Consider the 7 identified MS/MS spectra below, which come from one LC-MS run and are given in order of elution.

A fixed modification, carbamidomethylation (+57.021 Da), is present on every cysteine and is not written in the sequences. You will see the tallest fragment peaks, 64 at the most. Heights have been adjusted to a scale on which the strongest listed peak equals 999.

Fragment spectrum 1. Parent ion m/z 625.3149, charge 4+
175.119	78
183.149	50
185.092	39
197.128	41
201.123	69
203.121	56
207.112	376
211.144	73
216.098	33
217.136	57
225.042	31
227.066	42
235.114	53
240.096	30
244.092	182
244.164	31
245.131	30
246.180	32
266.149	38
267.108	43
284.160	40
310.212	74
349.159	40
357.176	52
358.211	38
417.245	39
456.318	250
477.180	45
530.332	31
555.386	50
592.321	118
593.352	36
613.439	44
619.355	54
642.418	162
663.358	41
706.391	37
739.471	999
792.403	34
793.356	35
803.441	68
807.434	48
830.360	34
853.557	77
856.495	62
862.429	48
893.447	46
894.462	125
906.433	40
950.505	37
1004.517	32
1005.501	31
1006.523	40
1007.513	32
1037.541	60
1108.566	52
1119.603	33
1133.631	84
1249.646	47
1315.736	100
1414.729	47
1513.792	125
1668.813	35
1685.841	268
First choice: DQLMVNSEEHPVLLTEAPHNPK (prob. 99%)
Explained peaks: a2 (216.098) | b2-NH3 (227.066) | b2 (244.092) | y2 (244.164) | b3 (357.176) | y3 (358.211) | y5 (592.321) | y6 (663.358) | y7 (792.403) | y8 (893.447) | y9 (1006.523) | y10 (1119.603) | y12 (1315.736)

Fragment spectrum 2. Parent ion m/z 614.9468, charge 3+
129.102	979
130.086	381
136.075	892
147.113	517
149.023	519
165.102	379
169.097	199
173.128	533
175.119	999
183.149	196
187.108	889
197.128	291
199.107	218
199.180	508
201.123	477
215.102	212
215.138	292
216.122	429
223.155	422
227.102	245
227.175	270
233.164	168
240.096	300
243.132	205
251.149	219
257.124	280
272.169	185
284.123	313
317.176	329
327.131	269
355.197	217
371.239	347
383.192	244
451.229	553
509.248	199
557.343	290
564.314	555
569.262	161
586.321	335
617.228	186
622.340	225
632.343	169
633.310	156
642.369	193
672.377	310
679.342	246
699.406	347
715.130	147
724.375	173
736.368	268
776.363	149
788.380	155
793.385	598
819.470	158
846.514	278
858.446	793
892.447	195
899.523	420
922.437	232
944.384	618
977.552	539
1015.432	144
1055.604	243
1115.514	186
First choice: DVMVVFHAPWCGHCK (prob. 90%)
Explained peaks: y1-H2O (129.102) | y1-NH3 (130.086) | y1 (147.113) | a2 (187.108) | b2 (215.102) | y7 (944.384) | y8 (1015.432)

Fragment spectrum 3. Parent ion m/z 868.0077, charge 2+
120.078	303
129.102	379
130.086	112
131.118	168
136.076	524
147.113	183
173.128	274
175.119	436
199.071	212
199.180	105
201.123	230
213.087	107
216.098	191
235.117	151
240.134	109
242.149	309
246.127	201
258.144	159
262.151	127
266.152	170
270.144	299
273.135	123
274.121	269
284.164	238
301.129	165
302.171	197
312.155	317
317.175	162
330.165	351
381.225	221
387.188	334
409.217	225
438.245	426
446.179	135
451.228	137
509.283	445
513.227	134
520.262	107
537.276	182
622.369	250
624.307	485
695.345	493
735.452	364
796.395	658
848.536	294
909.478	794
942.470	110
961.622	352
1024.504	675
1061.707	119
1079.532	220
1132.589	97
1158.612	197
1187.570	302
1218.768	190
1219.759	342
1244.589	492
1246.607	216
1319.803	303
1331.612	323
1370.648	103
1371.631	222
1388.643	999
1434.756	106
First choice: SSIQTGTVLILLAGPHK (prob. 99%)
Explained peaks: y1-H2O (129.102) | y1-NH3 (130.086) | y1 (147.113) | b3-H2O (270.144) | y3 (381.225) | y4 (438.245) | y5 (509.283) | y6 (622.369) | y7 (735.452) | y8 (848.536) | y9 (961.622) | y12 (1218.768) | y13 (1319.803)

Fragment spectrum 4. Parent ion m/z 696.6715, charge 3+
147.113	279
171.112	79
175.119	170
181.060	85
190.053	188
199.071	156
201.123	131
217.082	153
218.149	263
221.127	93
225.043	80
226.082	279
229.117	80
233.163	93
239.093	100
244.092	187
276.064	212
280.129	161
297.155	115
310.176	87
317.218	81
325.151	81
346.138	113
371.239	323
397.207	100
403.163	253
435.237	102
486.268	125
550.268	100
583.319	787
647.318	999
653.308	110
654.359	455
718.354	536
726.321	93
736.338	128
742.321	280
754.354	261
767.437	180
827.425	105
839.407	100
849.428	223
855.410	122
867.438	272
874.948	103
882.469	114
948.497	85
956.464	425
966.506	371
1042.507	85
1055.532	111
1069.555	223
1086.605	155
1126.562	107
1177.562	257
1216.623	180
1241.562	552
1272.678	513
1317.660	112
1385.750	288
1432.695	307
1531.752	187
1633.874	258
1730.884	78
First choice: VAFDSAIAELDTLSEESYK (prob. 90%)
Explained peaks: y1 (147.113) | b2 (171.112) | y2 (310.176) | y3 (397.207) | y6 (742.321) | y7 (855.410) | y8 (956.464)

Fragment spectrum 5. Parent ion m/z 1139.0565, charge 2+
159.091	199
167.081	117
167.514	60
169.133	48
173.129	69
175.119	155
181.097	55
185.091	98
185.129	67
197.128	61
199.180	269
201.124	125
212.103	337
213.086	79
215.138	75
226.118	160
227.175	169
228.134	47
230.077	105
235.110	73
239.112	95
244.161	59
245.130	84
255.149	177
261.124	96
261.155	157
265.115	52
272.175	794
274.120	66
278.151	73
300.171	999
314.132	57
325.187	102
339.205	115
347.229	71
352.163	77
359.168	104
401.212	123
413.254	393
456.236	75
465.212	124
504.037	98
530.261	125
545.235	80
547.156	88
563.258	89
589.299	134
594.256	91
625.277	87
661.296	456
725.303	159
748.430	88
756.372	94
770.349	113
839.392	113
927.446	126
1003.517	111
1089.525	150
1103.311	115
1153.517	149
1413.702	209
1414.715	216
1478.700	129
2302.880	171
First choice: WLLLCNPNLSDLIMEGM[Oxidation]GGK (prob. 90%)
Explained peaks: Imm-W (159.091) | y3 (261.155) | a2 (272.175) | b2 (300.171) | int. PNL (325.187) | y5-CH4SO (401.212) | b3 (413.254) | y5 (465.212) | y6 (594.256) | y7-CH4SO (661.296) | y7 (725.303) | y11-CH4SO (1089.525) | y11 (1153.517) | y14-CH4SO (1413.702) | y14-CH4SO iso1 (1414.715)

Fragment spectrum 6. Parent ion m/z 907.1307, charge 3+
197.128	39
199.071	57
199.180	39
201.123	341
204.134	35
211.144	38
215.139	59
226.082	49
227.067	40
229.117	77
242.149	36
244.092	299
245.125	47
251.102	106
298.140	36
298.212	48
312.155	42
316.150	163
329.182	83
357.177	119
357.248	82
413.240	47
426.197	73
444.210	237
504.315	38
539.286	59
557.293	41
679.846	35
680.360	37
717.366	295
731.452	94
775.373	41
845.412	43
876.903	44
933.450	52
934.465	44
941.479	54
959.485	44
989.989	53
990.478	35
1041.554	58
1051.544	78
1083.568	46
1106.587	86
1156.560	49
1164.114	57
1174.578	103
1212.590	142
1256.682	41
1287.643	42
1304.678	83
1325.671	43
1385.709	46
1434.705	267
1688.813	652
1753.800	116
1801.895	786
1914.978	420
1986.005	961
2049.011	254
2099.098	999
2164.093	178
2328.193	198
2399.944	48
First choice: SLQDIIAILGM[Oxidation]DELSEEDRLTVSR (prob. 90%)
Explained peaks: b2 (201.123) | y2-NH3 (245.125) | b3-NH3 (312.155) | b3 (329.182) | b4-H2O (426.197) | b4 (444.210) | b5-H2O (539.286) | b5 (557.293) | y12²⁺ (717.366) | y6 (731.452) | y15²⁺ (876.903) | y16²⁺ (933.450) | y17²⁺ (989.989) | y10-NH3 (1174.578) | y11-NH3 (1287.643) | y11 (1304.678) | y15-CH4SO (1688.813) | y16-CH4SO (1801.895) | y17-CH4SO (1914.978) | y18-CH4SO (1986.005) | y19-CH4SO (2099.098)

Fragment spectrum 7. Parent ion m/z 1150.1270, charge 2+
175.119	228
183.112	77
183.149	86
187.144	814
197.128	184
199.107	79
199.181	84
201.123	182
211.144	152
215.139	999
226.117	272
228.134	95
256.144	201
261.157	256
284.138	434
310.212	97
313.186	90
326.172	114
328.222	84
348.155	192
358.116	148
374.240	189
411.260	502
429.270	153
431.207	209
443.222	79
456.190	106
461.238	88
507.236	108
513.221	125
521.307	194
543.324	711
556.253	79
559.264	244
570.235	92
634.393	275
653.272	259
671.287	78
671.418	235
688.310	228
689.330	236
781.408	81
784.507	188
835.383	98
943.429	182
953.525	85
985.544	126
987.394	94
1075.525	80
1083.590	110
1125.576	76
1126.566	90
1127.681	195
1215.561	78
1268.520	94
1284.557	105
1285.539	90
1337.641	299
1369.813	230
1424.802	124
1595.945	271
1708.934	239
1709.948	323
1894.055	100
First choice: TIITYPWFQESSVILFLNK (prob. 90%)
Explained peaks: a2 (187.144) | b2-H2O (197.128) | b2 (215.139) | y2 (261.157) | b3-H2O (310.212) | b3 (328.222) | y3 (374.240) | b4-H2O (411.260) | b4 (429.270) | int. PWF (431.207) | y4 (521.307) | int. PWFQ (559.264) | y5 (634.393) | int. PWFQE (688.310)

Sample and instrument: Sample organism: Schistosoma mansoni. The study maps the proteins of the esophagus and gut of adult Schistosoma mansoni to find vaccine candidates targeted by protective immunity. Dissected esophageal fragments and male heads were compared by shotgun proteomics with the posterior third of the male body, used as a reference proteome for relative quantification. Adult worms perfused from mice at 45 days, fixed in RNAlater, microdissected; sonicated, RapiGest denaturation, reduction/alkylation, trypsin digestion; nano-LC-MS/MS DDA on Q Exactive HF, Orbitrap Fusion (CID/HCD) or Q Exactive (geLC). Sample conditions: material: male head; time: adult, 45 days after mouse infection; sex: male. Cleavage enzyme: trypsin.